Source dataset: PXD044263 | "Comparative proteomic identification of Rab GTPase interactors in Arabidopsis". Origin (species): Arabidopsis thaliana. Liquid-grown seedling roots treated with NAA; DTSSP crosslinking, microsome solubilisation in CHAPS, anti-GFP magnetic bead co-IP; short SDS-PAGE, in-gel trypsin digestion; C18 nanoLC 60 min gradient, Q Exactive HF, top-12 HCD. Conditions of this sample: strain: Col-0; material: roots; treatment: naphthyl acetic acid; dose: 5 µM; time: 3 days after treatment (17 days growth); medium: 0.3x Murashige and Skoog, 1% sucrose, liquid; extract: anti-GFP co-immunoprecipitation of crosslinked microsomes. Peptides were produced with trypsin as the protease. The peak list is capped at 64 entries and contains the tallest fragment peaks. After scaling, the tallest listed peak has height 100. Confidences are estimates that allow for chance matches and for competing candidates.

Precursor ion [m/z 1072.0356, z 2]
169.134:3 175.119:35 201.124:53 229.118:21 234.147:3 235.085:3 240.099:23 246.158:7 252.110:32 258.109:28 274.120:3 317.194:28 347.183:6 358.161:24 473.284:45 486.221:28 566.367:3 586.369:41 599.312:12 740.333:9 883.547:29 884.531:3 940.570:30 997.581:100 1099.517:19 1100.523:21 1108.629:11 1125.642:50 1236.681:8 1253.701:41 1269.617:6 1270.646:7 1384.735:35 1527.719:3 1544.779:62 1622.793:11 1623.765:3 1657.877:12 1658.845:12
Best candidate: DIEQLC[Carbamidomethyl]MQQGGPSILGVAAR, 99%
Molecular formula: C89H151N27O30S2
Monoisotopic mass: 2142.0562 Da
Cleavages seen: 15 of 19
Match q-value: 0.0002
Species: Arabidopsis thaliana
Annotation: 175.119 [y1]; 201.124 [a2]; 229.118 [b2]; 240.099 [int EQ-18]; 246.158 [y2]; 258.109 [int EQ]; 317.194 [y3]; 358.161 [b3]; 473.284 [y5]; 486.221 [b4]; 586.369 [y6]; 599.312 [b5]; 883.547 [y9]; 940.570 [y10]; 997.581 [y11]; 1125.642 [y12]; 1236.681 [y13-17]; 1253.701 [y13]; 1384.735 [y14]; 1544.779 [y15]; 1657.877 [y16]